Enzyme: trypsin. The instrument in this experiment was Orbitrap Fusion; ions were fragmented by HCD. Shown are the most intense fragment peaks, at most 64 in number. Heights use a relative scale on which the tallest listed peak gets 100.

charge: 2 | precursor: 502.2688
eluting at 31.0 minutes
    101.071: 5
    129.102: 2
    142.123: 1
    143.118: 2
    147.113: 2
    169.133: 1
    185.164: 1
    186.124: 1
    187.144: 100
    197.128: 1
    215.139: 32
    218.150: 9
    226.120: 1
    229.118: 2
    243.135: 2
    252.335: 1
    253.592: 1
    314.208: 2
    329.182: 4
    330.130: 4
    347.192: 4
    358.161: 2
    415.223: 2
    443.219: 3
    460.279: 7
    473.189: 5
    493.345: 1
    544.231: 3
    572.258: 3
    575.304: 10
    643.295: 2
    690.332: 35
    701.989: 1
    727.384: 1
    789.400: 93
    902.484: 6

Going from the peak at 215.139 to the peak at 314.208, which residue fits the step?
Subtraction gives 99.069, which matches the residue mass of valine (V) (99.068).

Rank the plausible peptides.
TLVN[Deamidated]DLQ[Deamidated]AK 99%

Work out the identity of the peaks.
147.113 y1, 218.150 y2, 347.192 y3, 460.279 y4, 575.304 y5, 690.332 y6, 789.400 y7, 902.484 y8, 215.139 b2, 314.208 b3, 129.102 y1-H2O, 329.182 y3-H2O, 197.128 b2-H2O, 187.144 a2, 229.118 int(DL), 243.135 int(LQ[Deamidated]), 330.130 int(VN[Deamidated]D), 358.161 int(DLQ[Deamidated]), 473.189 int(N[Deamidated]DLQ[Deamidated])